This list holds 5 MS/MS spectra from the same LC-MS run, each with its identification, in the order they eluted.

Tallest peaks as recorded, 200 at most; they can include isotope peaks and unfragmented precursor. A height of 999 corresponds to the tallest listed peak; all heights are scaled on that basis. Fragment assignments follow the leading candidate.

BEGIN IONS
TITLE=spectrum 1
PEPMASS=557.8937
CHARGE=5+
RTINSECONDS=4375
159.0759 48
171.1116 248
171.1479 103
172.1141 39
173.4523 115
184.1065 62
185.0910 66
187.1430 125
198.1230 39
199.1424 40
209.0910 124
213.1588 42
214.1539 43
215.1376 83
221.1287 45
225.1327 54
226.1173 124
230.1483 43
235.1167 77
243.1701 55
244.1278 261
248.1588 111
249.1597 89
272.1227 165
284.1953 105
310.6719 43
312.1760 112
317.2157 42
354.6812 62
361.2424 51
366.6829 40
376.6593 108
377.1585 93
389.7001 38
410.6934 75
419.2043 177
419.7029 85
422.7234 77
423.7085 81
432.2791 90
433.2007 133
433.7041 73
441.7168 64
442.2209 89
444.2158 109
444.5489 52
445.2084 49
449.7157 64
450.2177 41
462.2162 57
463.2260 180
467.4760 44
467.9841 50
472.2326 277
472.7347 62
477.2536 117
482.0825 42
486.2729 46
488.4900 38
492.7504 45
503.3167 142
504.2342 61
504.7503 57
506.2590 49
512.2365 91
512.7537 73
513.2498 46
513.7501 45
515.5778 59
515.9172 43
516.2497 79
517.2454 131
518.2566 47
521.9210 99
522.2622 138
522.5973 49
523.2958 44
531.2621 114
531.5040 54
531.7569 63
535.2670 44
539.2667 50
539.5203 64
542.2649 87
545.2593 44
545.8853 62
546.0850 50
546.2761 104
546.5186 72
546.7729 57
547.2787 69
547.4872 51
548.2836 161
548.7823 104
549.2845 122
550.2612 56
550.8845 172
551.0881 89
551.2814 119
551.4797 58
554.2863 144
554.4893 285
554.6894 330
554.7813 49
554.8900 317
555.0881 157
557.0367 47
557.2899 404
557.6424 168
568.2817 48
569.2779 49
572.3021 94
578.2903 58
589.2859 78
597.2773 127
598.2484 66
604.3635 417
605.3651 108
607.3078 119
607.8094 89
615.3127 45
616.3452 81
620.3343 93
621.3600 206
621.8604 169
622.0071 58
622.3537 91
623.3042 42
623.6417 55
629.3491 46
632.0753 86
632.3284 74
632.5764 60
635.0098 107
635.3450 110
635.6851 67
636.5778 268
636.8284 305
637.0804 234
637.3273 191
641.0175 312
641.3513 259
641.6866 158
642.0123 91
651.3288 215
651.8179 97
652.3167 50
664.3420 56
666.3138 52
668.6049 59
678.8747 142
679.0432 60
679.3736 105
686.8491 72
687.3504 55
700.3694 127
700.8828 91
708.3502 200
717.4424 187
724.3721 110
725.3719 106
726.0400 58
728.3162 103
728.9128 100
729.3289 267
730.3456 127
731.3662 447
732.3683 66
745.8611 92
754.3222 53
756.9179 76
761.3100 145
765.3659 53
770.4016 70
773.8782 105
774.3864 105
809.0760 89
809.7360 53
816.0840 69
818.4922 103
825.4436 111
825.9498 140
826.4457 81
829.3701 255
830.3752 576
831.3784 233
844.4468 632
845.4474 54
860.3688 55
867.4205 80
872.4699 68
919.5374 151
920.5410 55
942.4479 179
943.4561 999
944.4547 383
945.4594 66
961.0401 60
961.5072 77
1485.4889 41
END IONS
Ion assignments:
- 248.1588: y2 +TK
- 361.2424: y3 +I
- 432.2791: y4 +A
- 503.3167: y5 +A
- 604.3635: y6 +T
- 717.4424: y7 +L
- 818.4922: y8 +T
- 919.5374: y9 +T
- 621.3600: y12++ +HGK
- 678.8747: y13++ +D
- 825.4436: y16++ +GHV
- 622.0071: y18+++ +TI
- 641.0175: y19+++ +G
- 770.4016: y22+++ +C[+58.0055]NI
- 816.0840: y23+++ +H
- 477.2536: b4
- 376.6593: b6++ +C[+58.0055]N
- 433.2007: b7++ +I
- 512.2365: b9++ +GT
- 444.2158: b12+++ +IGH
- 515.5778: b14+++ +VD
- 809.0760: b23+++
- 230.1483: y2-H2O
- 225.1327: b2-H2O
- 226.1173: b2-NH3
- 554.2863: p-H2O^5
- 554.4893: p-NH3^5
- 244.1278: TAA internal
- 377.1585: b6++ M+1
- 433.7041: b7++ M+1
- 444.5489: b12+++ M+1
- 515.9172: b14+++ M+1
- 516.2497: b14+++ M+2
- 554.6894: p-NH3^5 M+1
- 554.8900: p-NH3^5 M+2
- 555.0881: p-NH3^5 M+3
- 605.3651: y6 M+1
- 621.8604: y12++ M+1
- 641.3513: y19+++ M+1
- 641.6866: y19+++ M+2
- 679.3736: y13++ M+1
- 825.9498: y16++ M+1
- 826.4457: y16++ M+2
- 920.5410: y9 M+1
Candidates, best first:
- NKPHC[+58.0055]NIGTIGHVDHGKTTLTAAITK (confidence 90%)
Measured neutral mass: 2784.432 Da

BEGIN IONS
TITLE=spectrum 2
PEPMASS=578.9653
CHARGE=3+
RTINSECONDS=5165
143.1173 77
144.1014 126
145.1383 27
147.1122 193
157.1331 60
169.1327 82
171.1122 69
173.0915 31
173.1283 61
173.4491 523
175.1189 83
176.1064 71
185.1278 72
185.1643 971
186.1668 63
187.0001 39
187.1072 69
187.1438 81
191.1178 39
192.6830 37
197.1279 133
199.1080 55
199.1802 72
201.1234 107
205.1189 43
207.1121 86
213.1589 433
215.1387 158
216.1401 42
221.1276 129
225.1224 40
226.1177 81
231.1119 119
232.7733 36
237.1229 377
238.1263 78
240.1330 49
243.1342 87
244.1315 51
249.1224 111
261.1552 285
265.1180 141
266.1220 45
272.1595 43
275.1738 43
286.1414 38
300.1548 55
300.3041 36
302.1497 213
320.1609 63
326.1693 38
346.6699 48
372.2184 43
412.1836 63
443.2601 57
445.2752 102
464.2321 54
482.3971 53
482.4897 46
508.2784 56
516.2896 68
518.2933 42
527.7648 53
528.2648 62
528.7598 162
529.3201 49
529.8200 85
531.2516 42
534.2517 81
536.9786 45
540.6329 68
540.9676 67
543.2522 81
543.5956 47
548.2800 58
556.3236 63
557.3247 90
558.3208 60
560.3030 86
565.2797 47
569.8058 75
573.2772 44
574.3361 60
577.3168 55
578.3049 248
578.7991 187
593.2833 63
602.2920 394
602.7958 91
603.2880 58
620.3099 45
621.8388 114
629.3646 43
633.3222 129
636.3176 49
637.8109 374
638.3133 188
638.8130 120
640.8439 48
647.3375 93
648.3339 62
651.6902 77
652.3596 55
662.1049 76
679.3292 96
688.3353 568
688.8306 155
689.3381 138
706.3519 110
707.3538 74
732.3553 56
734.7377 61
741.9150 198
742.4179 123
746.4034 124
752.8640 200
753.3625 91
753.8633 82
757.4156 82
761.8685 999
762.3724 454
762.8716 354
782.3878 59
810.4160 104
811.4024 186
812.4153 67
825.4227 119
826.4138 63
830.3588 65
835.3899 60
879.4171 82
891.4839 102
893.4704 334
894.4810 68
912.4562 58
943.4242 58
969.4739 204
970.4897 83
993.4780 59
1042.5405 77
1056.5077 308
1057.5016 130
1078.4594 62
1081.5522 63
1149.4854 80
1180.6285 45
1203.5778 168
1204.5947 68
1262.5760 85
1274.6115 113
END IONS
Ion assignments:
- 147.1122: y1 +K
- 261.1552: y2 +N
- 445.2752: y4 +AI
- 560.3030: y5 +D
- 825.4227: y7 +HQ
- 912.4562: y8 +S
- 969.4739: y9 +G
- 1056.5077: y10 +S
- 528.7598: y10++
- 1203.5778: y11 +F
- 602.2920: y11++
- 1274.6115: y12 +A
- 637.8109: y12++
- 688.3353: y13++ +T
- 761.8685: y14++ +F
- 811.4024: y15++ +V
- 213.1589: b2 +LV
- 244.1315: y2-NH3
- 593.2833: y11-H2O++
- 679.3292: y13-H2O++
- 752.8640: y14-H2O++
- 443.2601: b4-H2O
- 185.1643: a2
- 157.1331: AI-CO internal
- 173.0915: TA internal
- 185.1278: AI internal
- 221.1276: FT-CO internal
- 231.1119: FT-H2O internal
- 249.1224: FT internal
- 300.1548: DAI internal
- 302.1497: FTA-H2O internal
- 320.1609: FTA internal
- 186.1668: a2 M+1
- 602.7958: y11++ M+1
- 638.3133: y12++ M+1
- 638.8130: y12++ M+2
- 688.8306: y13++ M+1
- 689.3381: y13++ M+2
- 753.3625: y14-H2O++ M+1
- 753.8633: y14-H2O++ M+2
- 762.3724: y14++ M+1
- 762.8716: y14++ M+2
- 1057.5016: y10 M+1
Candidates, best first:
- LVFTAFSGSHQDAINK (confidence 99%)
Elemental formula: C78H119N21O24
Measured neutral mass: 1733.874 Da

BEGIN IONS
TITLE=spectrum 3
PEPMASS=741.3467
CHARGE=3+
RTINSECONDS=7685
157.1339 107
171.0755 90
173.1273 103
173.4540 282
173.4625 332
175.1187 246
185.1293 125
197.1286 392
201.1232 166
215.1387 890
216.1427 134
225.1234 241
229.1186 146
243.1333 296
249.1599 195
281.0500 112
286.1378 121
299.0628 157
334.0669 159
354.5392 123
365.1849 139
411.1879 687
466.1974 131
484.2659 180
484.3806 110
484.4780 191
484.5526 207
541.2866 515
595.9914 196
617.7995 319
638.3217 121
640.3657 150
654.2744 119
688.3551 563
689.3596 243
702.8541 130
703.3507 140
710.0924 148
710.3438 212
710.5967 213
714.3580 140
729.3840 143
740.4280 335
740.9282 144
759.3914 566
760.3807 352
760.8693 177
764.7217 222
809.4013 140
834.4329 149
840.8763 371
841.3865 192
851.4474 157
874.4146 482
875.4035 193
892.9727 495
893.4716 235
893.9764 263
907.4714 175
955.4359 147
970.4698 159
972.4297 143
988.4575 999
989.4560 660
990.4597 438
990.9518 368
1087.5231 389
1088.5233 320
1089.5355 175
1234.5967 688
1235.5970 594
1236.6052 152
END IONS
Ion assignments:
- 175.1187: y1 +R
- 484.2659: y4 +TAH
- 541.2866: y5 +G
- 688.3551: y6 +F
- 759.3914: y7 +A
- 874.4146: y8 +D
- 988.4575: y9 +N
- 1087.5231: y10 +V
- 1234.5967: y11 +F
- 617.7995: y11++
- 702.8541: y13++ +GI
- 760.3807: y14++ +D
- 840.8763: y15++ +C[+58.0055]
- 243.1333: b2 +EL
- 225.1234: b2-H2O
- 411.1879: b4-H2O
- 215.1387: a2
- 157.1339: LA-CO internal
- 185.1293: LA internal
- 201.1232: DL-CO internal
- 229.1186: DL internal
- 286.1378: DGI internal
- 216.1427: a2 M+1
- 689.3596: y6 M+1
- 703.3507: y13++ M+1
- 989.4560: y9 M+1
- 990.4597: y9 M+2
- 1088.5233: y10 M+1
- 1089.5355: y10 M+2
- 1235.5970: y11 M+1
- 1236.6052: y11 M+2
Candidates, best first:
- ELADLC[+58.0055]DGIFVNDAFGTAHR (confidence 90%)
Measured neutral mass: 2221.018 Da

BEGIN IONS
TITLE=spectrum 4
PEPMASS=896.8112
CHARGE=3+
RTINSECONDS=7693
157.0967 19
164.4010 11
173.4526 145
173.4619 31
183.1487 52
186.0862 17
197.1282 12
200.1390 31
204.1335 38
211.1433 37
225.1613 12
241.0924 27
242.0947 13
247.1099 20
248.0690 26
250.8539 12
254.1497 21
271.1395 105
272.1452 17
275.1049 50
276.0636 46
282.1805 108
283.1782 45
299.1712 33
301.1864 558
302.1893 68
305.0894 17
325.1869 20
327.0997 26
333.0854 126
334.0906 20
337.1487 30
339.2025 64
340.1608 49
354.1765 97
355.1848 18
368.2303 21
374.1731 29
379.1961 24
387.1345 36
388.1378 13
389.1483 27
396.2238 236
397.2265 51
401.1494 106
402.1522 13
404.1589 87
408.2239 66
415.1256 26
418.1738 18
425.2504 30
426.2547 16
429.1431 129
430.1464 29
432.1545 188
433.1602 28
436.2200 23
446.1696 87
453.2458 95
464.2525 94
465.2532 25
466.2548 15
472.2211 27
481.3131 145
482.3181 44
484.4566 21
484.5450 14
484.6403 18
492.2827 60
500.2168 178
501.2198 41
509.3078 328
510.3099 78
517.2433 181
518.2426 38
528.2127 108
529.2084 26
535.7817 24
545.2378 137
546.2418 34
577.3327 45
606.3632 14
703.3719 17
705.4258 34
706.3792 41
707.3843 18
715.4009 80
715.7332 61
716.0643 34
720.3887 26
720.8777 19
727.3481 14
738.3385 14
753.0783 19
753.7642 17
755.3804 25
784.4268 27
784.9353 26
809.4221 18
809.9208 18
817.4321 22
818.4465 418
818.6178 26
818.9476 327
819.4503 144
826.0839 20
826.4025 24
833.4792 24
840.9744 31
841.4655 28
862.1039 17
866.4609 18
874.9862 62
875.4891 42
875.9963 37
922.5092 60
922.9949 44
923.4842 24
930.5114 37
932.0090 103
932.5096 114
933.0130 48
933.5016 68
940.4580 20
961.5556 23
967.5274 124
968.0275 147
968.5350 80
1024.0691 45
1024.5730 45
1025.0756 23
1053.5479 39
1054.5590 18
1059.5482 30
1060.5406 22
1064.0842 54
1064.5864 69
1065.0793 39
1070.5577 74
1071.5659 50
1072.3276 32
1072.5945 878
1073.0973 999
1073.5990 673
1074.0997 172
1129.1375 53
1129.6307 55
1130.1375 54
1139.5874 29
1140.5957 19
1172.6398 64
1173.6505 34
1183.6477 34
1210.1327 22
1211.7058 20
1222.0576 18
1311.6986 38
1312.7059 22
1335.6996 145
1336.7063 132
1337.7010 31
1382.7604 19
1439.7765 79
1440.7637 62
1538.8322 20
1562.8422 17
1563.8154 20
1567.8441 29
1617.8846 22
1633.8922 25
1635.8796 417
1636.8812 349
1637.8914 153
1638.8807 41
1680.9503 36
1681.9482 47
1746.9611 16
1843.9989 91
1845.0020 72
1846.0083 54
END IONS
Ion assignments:
- 204.1335: y2 +GK
- 301.1864: y3 +P
- 464.2525: y4 +Y
- 577.3327: y5 +L
- 706.3792: y6 +E
- 933.5016: y8 +NI
- 1070.5577: y9 +H
- 535.7817: y9++
- 1183.6477: y10 +I
- 1311.6986: y11 +Q
- 1439.7765: y13 +GA
- 720.3887: y13++
- 1538.8322: y14 +V
- 1635.8796: y15 +P
- 818.4465: y15++
- 874.9862: y16++ +I
- 932.0090: y17++ +N
- 967.5274: y18++ +A
- 1024.0691: y19++ +L
- 1072.5945: y20++ +P
- 1129.1375: y21++ +L
- 157.0967: b2 +VG
- 271.1395: b3 +N
- 432.1545: b4 +C[+58.0055]
- 545.2378: b5 +L
- 755.3804: b7 +PL
- 826.4025: b8 +A
- 940.4580: b9 +N
- 1053.5479: b10 +I
- 283.1782: y3-H2O
- 1617.8846: y15-H2O
- 922.9949: y17-H2O++
- 923.4842: y17-NH3++
- 1064.0842: y20-NH3++
- 415.1256: b4-NH3
- 528.2127: b5-NH3
- 404.1589: a4
- 517.2433: a5
- 183.1487: LP-CO internal
- 186.0862: AN internal
- 197.1282: PV internal
- 211.1433: LP internal
- 247.1099: C[+58.0055]L-CO internal
- 248.0690: NC[+58.0055]-CO internal
- 254.1497: PVG internal
- 275.1049: C[+58.0055]L internal
- 276.0636: NC[+58.0055] internal
- 282.1805: PLA internal
- 299.1712: LAN internal
- 325.1869: NIP internal
- 333.0854: GNC[+58.0055] internal
- 389.1483: NC[+58.0055]L internal
- 396.2238: PLAN internal
- 446.1696: GNC[+58.0055]L internal
- 453.2458: PVGAQ internal
- 509.3078: PLANI internal
- 606.3632: PLANIP internal
- 272.1452: b3 M+1
- 302.1893: y3 M+1
- 334.0906: GNC[+58.0055] internal M+1
- 397.2265: PLAN internal M+1
- 433.1602: b4 M+1
- 465.2532: y4 M+1
- 466.2548: y4 M+2
- 510.3099: PLANI internal M+1
- 518.2426: a5 M+1
- 546.2418: b5 M+1
- 707.3843: y6 M+1
- 818.9476: y15++ M+1
- 819.4503: y15++ M+2
- 875.4891: y16++ M+1
- 875.9963: y16++ M+2
- 932.5096: y17++ M+1
- 933.0130: y17++ M+2
- 968.0275: y18++ M+1
- 968.5350: y18++ M+2
- 1024.5730: y19++ M+1
- 1025.0756: y19++ M+2
- 1054.5590: b10 M+1
- 1064.5864: y20-NH3++ M+1
- 1065.0793: y20-NH3++ M+2
- 1071.5659: y9 M+1
- 1073.0973: y20++ M+1
- 1073.5990: y20++ M+2
- 1074.0997: y20++ M+3
- 1129.6307: y21++ M+1
- 1130.1375: y21++ M+2
- 1312.7059: y11 M+1
- 1636.8812: y15 M+1
- 1637.8914: y15 M+2
- 1638.8807: y15 M+3
Candidates, best first:
- VGNC[+58.0055]LPLANIPVGAQIHNIELYPGK (confidence 90%)
Species: [Clostridium] asparagiforme
Measured neutral mass: 2687.412 Da

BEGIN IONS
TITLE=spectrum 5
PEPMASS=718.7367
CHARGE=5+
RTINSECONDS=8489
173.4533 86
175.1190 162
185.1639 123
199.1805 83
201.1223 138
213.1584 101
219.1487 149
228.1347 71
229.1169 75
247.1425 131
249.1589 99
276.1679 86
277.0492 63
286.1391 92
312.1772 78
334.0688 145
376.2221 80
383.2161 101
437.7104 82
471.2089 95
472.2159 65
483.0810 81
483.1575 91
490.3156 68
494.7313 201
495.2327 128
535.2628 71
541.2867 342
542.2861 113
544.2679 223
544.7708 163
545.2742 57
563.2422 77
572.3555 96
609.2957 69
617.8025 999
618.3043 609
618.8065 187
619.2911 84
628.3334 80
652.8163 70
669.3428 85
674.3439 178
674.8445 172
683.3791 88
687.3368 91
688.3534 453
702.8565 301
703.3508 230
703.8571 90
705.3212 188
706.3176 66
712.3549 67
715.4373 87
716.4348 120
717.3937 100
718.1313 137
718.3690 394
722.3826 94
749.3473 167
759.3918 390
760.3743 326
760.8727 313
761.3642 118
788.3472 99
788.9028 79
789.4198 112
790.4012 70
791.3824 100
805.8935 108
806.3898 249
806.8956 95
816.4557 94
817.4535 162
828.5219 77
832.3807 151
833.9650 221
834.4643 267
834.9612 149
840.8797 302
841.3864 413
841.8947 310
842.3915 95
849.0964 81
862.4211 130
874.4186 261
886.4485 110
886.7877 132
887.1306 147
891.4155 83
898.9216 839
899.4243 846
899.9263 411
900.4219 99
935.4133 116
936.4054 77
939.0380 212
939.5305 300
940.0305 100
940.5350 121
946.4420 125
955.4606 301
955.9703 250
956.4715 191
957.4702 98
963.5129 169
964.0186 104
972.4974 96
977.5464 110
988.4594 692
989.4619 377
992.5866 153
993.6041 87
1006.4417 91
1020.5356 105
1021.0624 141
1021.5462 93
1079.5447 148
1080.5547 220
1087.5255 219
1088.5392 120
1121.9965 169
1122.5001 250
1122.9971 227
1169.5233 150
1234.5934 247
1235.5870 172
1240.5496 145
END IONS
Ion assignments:
- 175.1190: y1 +R
- 312.1772: y2 +H
- 383.2161: y3 +A
- 541.2867: y5 +GT
- 688.3534: y6 +F
- 759.3918: y7 +A
- 874.4186: y8 +D
- 437.7104: y8++
- 988.4594: y9 +N
- 494.7313: y9++
- 1087.5255: y10 +V
- 544.2679: y10++
- 1234.5934: y11 +F
- 617.8025: y11++
- 674.3439: y12++ +I
- 702.8565: y13++ +G
- 760.3743: y14++ +D
- 840.8797: y15++ +C[+58.0055]
- 276.1679: b2 +FK
- 563.2422: b5 +DGD
- 705.3212: b7 +AA
- 935.4133: b9 +TE
- 1006.4417: b10 +A
- 1169.5233: b11 +Y
- 1240.5496: b12 +A
- 749.3473: b14++ +KE
- 805.8935: b15++ +L
- 898.9216: b17++ +AD
- 955.4606: b18++ +L
- 1121.9965: b21++ +C[+58.0055]DG
- 535.2628: y10-H2O++
- 609.2957: y11-NH3++
- 201.1223: DL-CO internal
- 219.1487: FV-CO internal
- 229.1169: DL internal
- 247.1425: FV internal
- 277.0492: C[+58.0055]D internal
- 286.1391: DGI internal
- 334.0688: C[+58.0055]DG internal
- 495.2327: y9++ M+1
- 542.2861: y5 M+1
- 544.7708: y10++ M+1
- 545.2742: y10++ M+2
- 618.3043: y11++ M+1
- 618.8065: y11++ M+2
- 674.8445: y12++ M+1
- 760.8727: y14++ M+1
- 841.3864: y15++ M+1
- 841.8947: y15++ M+2
- 842.3915: y15++ M+3
- 899.4243: b17++ M+1
- 899.9263: b17++ M+2
- 900.4219: b17++ M+3
- 955.9703: b18++ M+1
- 956.4715: b18++ M+2
- 989.4619: y9 M+1
- 1122.5001: b21++ M+1
- 1122.9971: b21++ M+2
- 1235.5870: y11 M+1
Candidates, best first:
- FKDGDAATEAYAKELADLC[+58.0055]DGIFVNDAFGTAHR (confidence 90%)
Measured neutral mass: 3588.647 Da

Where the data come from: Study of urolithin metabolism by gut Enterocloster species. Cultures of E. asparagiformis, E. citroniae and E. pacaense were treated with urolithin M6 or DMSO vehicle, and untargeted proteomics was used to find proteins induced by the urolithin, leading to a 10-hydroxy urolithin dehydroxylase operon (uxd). Recorded for this sample: material: cell lysate; treatment: vehicle (DMSO); time: 4 h. Protease for the digest: trypsin. The spectra were recorded on Orbitrap Fusion.